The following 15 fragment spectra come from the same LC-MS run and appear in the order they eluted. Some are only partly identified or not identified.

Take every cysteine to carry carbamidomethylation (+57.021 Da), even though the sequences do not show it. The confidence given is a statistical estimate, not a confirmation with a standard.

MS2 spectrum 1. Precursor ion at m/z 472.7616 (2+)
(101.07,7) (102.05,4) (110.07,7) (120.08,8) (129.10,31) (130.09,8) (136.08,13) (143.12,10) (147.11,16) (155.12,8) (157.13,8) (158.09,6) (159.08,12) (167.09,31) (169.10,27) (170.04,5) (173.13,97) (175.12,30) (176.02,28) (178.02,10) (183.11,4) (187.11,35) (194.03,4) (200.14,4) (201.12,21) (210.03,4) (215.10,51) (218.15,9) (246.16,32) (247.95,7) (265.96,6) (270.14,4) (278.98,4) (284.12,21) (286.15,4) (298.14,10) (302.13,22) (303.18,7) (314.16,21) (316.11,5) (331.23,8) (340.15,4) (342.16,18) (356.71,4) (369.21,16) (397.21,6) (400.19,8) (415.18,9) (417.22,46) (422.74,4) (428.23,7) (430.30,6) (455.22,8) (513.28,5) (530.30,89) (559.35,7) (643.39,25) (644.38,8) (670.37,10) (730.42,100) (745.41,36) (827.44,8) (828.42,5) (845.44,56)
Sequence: VDSLINQR (confidence 0.99)
Cleavages seen: 7 of 7
Matched peaks: 175.12 = y1 +R, 303.18 = y2 +Q, 417.22 = y3 +N, 530.30 = y4 +I, 643.39 = y5 +L, 730.42 = y6 +S, 845.44 = y7 +D, 215.10 = b2 +VD, 302.13 = b3 +S, 158.09 = y1-NH3, 286.15 = y2-NH3, 400.19 = y3-NH3, 513.28 = y4-NH3, 356.71 = y6-H2O++, 827.44 = y7-H2O, 828.42 = y7-NH3, 284.12 = b3-H2O, 397.21 = b4-H2O, 187.11 = a2, 173.13 = SL-CO internal, 183.11 = SL-H2O internal, 201.12 = SL internal, 101.07 = Imm-Q

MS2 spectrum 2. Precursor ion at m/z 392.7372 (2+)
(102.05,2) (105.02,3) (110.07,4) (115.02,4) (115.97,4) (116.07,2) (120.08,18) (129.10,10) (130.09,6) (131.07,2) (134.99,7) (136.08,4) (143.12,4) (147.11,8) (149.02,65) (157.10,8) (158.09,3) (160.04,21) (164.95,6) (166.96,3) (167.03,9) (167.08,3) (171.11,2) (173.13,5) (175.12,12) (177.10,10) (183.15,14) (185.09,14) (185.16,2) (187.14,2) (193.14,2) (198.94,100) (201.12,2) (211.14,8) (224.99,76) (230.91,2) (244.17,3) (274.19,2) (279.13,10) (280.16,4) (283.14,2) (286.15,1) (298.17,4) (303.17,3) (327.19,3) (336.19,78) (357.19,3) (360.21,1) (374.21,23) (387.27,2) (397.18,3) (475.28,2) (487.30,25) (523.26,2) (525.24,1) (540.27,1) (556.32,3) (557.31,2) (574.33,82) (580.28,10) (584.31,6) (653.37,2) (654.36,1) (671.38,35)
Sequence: LPSIAQR (confidence 0.95)
Cleavages seen: 6 of 6
Matched peaks: 175.12 = y1 +R, 303.17 = y2 +Q, 374.21 = y3 +A, 487.30 = y4 +I, 574.33 = y5 +S, 671.38 = y6 +P, 336.19 = y6++, 211.14 = b2 +LP, 298.17 = b3 +S, 158.09 = y1-NH3, 286.15 = y2-NH3, 357.19 = y3-NH3, 556.32 = y5-H2O, 557.31 = y5-NH3, 653.37 = y6-H2O, 654.36 = y6-NH3, 327.19 = y6-H2O++, 280.16 = b3-H2O, 183.15 = a2, 157.10 = PS-CO internal, 167.08 = PS-H2O internal, 173.13 = SI-CO internal, 185.09 = PS internal, 201.12 = SI internal

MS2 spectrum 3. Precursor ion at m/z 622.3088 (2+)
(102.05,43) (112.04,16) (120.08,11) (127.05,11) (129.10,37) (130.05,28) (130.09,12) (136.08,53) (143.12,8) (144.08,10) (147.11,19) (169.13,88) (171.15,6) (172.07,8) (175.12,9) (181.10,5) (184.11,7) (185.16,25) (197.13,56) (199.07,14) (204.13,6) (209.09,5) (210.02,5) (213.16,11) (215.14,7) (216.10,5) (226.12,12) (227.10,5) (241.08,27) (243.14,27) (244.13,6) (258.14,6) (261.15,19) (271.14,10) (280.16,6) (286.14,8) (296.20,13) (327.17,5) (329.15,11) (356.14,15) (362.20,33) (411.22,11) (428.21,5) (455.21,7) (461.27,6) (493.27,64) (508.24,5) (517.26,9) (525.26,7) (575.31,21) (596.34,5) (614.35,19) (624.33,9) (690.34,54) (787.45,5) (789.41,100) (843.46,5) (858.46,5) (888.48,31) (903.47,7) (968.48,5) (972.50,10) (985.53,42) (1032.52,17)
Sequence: [Acetyl]-SEPVVDNVTNK (confidence 0.99)
Cleavages seen: 10 of 10
Matched peaks: 147.11 = y1 +K, 261.15 = y2 +N, 362.20 = y3 +T, 461.27 = y4 +V, 575.31 = y5 +N, 690.34 = y6 +D, 789.41 = y7 +V, 888.48 = y8 +V, 985.53 = y9 +P, 493.27 = y9++, 130.05 = b1 +[Acetyl]-S, 356.14 = b3 +EP, 455.21 = b4 +V, 129.10 = y1-H2O, 130.09 = y1-NH3, 243.14 = y2-H2O, 244.13 = y2-NH3, 241.08 = b2-H2O, 102.05 = a1, 169.13 = PV-CO internal, 197.13 = PV internal, 209.09 = EP-H2O internal, 216.10 = TN internal, 227.10 = EP internal, 296.20 = PVV internal, 329.15 = VDN internal, 411.22 = PVVD internal, 428.21 = VVDN internal, 525.26 = PVVDN internal, 624.33 = PVVDNV internal

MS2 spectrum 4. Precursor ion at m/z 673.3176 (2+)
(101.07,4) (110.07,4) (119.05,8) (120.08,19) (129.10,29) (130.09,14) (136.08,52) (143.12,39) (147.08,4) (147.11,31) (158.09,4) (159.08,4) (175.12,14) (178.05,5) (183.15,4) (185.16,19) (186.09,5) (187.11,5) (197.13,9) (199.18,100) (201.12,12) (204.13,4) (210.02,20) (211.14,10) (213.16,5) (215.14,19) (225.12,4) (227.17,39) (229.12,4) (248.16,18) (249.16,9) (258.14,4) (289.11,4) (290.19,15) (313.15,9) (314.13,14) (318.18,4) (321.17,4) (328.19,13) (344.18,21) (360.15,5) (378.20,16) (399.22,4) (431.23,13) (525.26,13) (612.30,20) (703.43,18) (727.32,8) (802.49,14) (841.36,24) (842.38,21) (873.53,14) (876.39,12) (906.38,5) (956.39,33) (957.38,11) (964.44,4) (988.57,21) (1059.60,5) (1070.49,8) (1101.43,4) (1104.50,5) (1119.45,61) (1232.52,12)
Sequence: ILYDNDSFGSSK (confidence 0.99)
Cleavages seen: 9 of 11
Matched peaks: 147.11 = y1 +K, 321.17 = y3 +SS, 378.20 = y4 +G, 525.26 = y5 +F, 612.30 = y6 +S, 727.32 = y7 +D, 841.36 = y8 +N, 956.39 = y9 +D, 1119.45 = y10 +Y, 227.17 = b2 +IL, 129.10 = y1-H2O, 130.09 = y1-NH3, 199.18 = a2, 120.08 = Imm-F, 136.08 = Imm-Y

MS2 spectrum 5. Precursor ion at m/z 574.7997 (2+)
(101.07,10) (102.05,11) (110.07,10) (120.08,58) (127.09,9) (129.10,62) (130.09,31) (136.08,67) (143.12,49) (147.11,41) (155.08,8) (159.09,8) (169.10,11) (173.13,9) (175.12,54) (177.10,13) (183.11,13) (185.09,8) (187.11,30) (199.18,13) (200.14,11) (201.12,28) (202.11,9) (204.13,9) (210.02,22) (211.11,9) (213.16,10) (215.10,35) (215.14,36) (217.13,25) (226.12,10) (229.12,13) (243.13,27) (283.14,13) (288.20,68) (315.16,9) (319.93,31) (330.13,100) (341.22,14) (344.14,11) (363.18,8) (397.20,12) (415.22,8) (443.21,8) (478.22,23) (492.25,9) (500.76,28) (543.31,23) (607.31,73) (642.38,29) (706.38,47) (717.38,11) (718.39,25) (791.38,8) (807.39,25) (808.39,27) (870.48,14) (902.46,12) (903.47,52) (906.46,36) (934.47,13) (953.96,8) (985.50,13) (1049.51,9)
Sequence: VDDLVAEM[Oxidation]LK (confidence 0.65)
Matched peaks: 147.11 = y1 +K, 607.31 = y5, 706.38 = y6 +V, 1049.51 = y9 +DDL, 215.10 = b2 +VD, 330.13 = b3 +D, 443.21 = b4 +L, 129.10 = y1-H2O, 130.09 = y1-NH3, 642.38 = y6-CH4SO, 187.11 = a2, 415.22 = a4, 344.14 = DDL internal, 102.05 = Imm-E

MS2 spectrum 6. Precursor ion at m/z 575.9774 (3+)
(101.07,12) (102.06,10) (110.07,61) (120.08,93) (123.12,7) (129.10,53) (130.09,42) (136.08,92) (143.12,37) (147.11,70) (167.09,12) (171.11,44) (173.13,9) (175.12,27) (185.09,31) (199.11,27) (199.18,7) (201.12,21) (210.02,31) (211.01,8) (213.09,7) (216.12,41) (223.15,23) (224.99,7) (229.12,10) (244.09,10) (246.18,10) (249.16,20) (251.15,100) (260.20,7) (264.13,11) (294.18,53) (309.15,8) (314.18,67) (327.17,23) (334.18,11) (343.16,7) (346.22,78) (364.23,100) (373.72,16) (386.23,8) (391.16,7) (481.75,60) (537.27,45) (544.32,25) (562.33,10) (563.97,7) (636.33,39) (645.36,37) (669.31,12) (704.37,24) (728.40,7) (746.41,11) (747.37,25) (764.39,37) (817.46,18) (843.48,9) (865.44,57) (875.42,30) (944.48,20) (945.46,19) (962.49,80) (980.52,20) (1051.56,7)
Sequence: HLLPTTTPTQVNEFK (confidence 0.99)
Cleavages seen: 10 of 14
Matched peaks: 147.11 = y1 +K, 294.18 = y2 +F, 537.27 = y4 +NE, 636.33 = y5 +V, 764.39 = y6 +Q, 865.44 = y7 +T, 962.49 = y8 +P, 481.75 = y8++, 251.15 = b2 +HL, 364.23 = b3 +L, 562.33 = b5 +PT, 129.10 = y1-H2O, 130.09 = y1-NH3, 747.37 = y6-NH3, 944.48 = y8-H2O, 945.46 = y8-NH3, 346.22 = b3-H2O, 544.32 = b5-H2O, 645.36 = b6-H2O, 746.41 = b7-H2O, 223.15 = a2, 171.11 = PT-CO internal, 199.11 = PT internal, 244.09 = NE internal, 309.15 = PTQ-H2O internal, 327.17 = PTQ internal, 343.16 = VNE internal, 391.16 = NEF internal, 669.31 = PTQVNE internal, 101.07 = Imm-Q, 102.06 = Imm-E, 110.07 = Imm-H, 120.08 = Imm-F

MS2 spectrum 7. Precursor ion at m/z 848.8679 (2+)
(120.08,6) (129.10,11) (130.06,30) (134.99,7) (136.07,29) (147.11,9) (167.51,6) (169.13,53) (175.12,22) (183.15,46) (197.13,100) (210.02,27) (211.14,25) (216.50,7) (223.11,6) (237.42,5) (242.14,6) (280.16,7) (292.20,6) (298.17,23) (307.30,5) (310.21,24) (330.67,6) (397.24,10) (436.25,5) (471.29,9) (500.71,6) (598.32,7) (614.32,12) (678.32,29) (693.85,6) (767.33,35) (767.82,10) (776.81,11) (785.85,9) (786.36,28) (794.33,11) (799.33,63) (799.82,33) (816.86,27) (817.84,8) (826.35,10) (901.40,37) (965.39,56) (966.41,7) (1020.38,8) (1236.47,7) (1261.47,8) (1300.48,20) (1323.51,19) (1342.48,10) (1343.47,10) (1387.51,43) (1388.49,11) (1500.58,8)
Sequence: no reliable match

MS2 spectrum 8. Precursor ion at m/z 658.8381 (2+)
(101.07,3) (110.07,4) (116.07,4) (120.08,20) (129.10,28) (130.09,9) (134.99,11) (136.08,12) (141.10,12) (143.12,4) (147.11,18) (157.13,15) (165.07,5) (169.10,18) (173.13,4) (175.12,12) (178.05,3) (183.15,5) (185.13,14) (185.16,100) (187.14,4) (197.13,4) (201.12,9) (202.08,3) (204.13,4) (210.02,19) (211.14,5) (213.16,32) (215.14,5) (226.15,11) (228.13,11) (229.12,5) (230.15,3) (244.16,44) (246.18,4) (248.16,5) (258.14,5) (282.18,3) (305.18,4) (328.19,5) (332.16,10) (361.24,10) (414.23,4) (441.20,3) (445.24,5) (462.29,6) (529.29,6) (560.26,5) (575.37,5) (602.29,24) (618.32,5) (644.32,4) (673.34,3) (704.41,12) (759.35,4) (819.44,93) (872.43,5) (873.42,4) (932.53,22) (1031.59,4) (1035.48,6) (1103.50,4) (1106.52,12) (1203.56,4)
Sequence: IPAYLDDEGVPK (confidence 0.99)
Cleavages seen: 9 of 11
Matched peaks: 147.11 = y1 +K, 244.16 = y2 +P, 529.29 = y5 +EGV, 644.32 = y6 +D, 759.35 = y7 +D, 872.43 = y8 +L, 1035.48 = y9 +Y, 1106.52 = y10 +A, 602.29 = y11++ +P, 211.14 = b2 +IP, 282.18 = b3 +A, 445.24 = b4 +Y, 673.34 = b6 +LD, 129.10 = y1-H2O, 130.09 = y1-NH3, 226.15 = y2-H2O, 183.15 = a2, 332.16 = PAY internal, 560.26 = PAYLD internal, 136.08 = Imm-Y

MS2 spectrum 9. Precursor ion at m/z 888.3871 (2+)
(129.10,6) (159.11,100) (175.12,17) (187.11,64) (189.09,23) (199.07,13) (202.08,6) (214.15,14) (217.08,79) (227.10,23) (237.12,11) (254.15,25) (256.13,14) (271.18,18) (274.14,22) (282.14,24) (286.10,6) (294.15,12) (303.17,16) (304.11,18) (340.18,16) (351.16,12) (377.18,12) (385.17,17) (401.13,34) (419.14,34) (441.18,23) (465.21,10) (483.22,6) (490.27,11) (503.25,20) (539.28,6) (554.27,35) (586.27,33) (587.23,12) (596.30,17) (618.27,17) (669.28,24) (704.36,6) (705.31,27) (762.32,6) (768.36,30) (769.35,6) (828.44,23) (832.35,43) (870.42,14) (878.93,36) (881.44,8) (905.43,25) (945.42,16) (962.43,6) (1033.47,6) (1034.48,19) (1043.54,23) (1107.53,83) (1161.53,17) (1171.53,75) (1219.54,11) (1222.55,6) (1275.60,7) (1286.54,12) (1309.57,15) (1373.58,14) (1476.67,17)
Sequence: SVSESDPEIYDLM[Oxidation]M[Oxidation]K (confidence 0.99)
Cleavages seen: 11 of 14
Matched peaks: 294.15 = y2 +M[Oxidation]K, 441.18 = y3 +M[Oxidation], 554.27 = y4 +L, 669.28 = y5 +D, 832.35 = y6 +Y, 945.42 = y7 +I, 1171.53 = y9 +PE, 586.27 = y9++, 1286.54 = y10 +D, 1373.58 = y11 +S, 187.11 = b2 +SV, 274.14 = b3 +S, 129.10 = y1-H2O, 377.18 = y3-CH4SO, 490.27 = y4-CH4SO, 768.36 = y6-CH4SO, 881.44 = y7-CH4SO, 1107.53 = y9-CH4SO, 1222.55 = y10-CH4SO, 256.13 = b3-H2O, 385.17 = b4-H2O, 587.23 = b6-H2O, 159.11 = a2, 286.10 = SES-H2O internal, 304.11 = SES internal, 340.18 = PEI internal, 419.14 = SESD internal, 618.27 = PEIYD internal

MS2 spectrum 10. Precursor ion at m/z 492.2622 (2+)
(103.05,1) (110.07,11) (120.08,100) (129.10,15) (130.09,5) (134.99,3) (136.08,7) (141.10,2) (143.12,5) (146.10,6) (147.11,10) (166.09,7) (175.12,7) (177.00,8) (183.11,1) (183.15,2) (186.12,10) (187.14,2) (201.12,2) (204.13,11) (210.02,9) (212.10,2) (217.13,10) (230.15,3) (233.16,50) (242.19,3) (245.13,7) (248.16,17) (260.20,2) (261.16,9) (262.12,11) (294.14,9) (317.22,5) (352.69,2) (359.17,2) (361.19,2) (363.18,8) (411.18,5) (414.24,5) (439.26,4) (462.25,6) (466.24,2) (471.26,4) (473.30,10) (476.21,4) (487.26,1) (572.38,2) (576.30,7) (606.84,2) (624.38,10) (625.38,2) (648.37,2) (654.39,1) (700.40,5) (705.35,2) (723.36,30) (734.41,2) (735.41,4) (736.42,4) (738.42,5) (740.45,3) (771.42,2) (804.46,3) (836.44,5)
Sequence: FLFNVDTK (confidence 0.99)
Cleavages seen: 7 of 7
Matched peaks: 147.11 = y1 +K, 248.16 = y2 +T, 363.18 = y3 +D, 462.25 = y4 +V, 576.30 = y5 +N, 723.36 = y6 +F, 836.44 = y7 +L, 261.16 = b2 +FL, 129.10 = y1-H2O, 130.09 = y1-NH3, 230.15 = y2-H2O, 705.35 = y6-H2O, 233.16 = a2, 262.12 = FN internal, 361.19 = FNV internal, 476.21 = FNVD internal, 120.08 = Imm-F

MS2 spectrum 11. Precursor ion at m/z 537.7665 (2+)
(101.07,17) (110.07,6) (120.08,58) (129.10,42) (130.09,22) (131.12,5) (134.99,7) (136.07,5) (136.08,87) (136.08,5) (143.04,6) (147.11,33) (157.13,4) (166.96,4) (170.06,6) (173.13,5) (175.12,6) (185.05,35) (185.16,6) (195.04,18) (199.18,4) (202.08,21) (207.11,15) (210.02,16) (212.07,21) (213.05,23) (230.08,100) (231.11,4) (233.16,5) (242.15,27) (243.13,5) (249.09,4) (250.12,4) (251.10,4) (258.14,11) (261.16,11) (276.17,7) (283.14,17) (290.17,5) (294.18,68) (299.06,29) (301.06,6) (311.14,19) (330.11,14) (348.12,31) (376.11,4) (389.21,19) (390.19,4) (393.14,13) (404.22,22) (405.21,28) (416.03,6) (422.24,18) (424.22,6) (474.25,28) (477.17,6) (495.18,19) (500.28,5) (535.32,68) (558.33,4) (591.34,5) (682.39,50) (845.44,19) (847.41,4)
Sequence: DNYFLQFK (confidence 0.95)
Cleavages seen: 6 of 7
Matched peaks: 147.11 = y1 +K, 294.18 = y2 +F, 422.24 = y3 +Q, 535.32 = y4 +L, 682.39 = y5 +F, 845.44 = y6 +Y, 230.08 = b2 +DN, 393.14 = b3 +Y, 129.10 = y1-H2O, 130.09 = y1-NH3, 276.17 = y2-H2O, 404.22 = y3-H2O, 405.21 = y3-NH3, 212.07 = b2-H2O, 213.05 = b2-NH3, 376.11 = b3-NH3, 202.08 = a2, 233.16 = FL-CO internal, 242.15 = LQ internal, 261.16 = FL internal, 283.14 = YF-CO internal, 311.14 = YF internal, 389.21 = FLQ internal, 424.22 = YFL internal, 101.07 = Imm-Q, 120.08 = Imm-F, 136.08 = Imm-Y

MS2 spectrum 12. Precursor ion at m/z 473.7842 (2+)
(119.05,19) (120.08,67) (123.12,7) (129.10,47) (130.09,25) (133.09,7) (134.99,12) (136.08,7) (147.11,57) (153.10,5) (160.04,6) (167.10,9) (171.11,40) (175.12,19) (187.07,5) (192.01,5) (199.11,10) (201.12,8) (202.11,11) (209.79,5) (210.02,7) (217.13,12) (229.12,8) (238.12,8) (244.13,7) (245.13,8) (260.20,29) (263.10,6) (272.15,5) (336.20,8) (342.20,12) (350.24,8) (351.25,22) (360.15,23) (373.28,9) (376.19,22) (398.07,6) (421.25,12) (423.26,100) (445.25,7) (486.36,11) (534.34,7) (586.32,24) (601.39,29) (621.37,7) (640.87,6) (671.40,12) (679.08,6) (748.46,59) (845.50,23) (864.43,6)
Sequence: TPFDLLLK (confidence 0.99)
Cleavages seen: 7 of 7
Matched peaks: 147.11 = y1 +K, 260.20 = y2 +L, 373.28 = y3 +L, 486.36 = y4 +L, 601.39 = y5 +D, 748.46 = y6 +F, 845.50 = y7 +P, 423.26 = y7++, 199.11 = b2 +TP, 129.10 = y1-H2O, 130.09 = y1-NH3, 171.11 = a2, 201.12 = DL-CO internal, 217.13 = PF-CO internal, 229.12 = DL internal, 245.13 = PF internal, 263.10 = FD internal, 342.20 = DLL internal, 360.15 = PFD internal, 376.19 = FDL internal, 586.32 = PFDLL internal, 120.08 = Imm-F

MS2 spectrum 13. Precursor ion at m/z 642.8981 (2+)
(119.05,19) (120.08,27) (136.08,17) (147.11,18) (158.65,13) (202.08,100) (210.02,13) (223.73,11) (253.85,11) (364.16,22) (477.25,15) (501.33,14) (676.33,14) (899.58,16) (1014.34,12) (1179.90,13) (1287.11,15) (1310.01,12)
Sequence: SNLASVVLQLLK (confidence 0.80)
Matched peaks: 147.11 = y1 +K, 501.33 = y4 +QLL, 899.58 = y8, 202.08 = b2 +SN

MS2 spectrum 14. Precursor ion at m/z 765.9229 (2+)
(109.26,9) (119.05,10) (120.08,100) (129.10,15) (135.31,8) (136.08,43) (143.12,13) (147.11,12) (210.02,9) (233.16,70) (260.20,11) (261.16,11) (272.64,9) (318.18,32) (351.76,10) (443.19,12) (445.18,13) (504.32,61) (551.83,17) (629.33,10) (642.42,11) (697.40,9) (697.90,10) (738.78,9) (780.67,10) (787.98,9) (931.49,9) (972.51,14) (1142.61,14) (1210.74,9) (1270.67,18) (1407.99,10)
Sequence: FLGAGISSFFPFIK (confidence 0.90)
Cleavages seen: 7 of 13
Matched peaks: 147.11 = y1 +K, 260.20 = y2 +I, 504.32 = y4 +PF, 972.51 = y8, 1142.61 = y10 +GI, 1270.67 = y12 +GA, 261.16 = b2 +FL, 318.18 = b3 +G, 129.10 = y1-H2O, 233.16 = a2, 120.08 = Imm-F

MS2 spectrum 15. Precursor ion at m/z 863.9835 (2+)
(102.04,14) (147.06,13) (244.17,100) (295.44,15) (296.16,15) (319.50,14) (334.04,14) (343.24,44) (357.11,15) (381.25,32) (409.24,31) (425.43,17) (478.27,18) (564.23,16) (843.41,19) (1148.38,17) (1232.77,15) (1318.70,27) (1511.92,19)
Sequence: [Gln->pyro-Glu]-QLAISEFAESLLVVPK (confidence 0.80)
Matched peaks: 244.17 = y2 +PK, 343.24 = y3 +V, 1318.70 = y12, 296.16 = b3 +[Gln->pyro-Glu]-QLA, 409.24 = b4 +I, 843.41 = b8, 478.27 = b5-H2O, 381.25 = a4

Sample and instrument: The study covers Dictyostelium discoideum and Salmonella enterica subsp. enterica serovar Typhimurium str. 14028S. The study asks how the Salmonella Typhimurium effectors SopB and SifA remodel the Salmonella-containing vacuole in the amoeba Dictyostelium discoideum. Fractions enriched in the vacuoles were isolated from amoebae infected with wild-type, sopB or sifA bacteria and analysed by gel-fractionated shotgun proteomics. Conditions of this sample: fraction: gel slice 5. Protease used: trypsin. The measurements used Q Exactive as the mass spectrometer and HCD for fragmentation.